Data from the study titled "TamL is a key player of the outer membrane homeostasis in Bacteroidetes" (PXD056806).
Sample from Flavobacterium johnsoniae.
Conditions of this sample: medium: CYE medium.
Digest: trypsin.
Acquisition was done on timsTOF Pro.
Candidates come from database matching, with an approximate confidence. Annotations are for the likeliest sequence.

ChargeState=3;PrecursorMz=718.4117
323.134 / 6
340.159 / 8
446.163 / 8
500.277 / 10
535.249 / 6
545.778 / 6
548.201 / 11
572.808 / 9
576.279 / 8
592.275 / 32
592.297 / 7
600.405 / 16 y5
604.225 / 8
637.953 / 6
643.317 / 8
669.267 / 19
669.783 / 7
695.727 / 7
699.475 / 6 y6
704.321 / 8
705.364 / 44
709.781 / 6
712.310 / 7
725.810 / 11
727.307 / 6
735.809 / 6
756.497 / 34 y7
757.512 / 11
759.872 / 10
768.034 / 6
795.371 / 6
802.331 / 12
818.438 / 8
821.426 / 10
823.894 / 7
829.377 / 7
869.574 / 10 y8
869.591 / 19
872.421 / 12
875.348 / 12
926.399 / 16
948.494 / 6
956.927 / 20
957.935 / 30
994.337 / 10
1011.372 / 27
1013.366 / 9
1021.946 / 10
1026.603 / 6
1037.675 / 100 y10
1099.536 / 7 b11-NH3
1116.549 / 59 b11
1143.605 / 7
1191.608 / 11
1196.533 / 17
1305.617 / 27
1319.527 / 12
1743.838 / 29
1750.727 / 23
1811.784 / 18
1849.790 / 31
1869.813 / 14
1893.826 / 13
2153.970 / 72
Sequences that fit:
* IKGNITTSDGEPAIGVNIILK (probable)
Molecular formula: C95H165N25O31; Share of listed intensity explained: 23%; Cleavages seen: 5 of 20; Protein: Iron complex outermembrane recepter protein (SAMN05444388_10522, A0A1M5NIL7); Protein positions: 34-54; Species: Flavobacterium johnsoniae; Residues the ladder does not order: I1-E11, P12-A13, N17-K21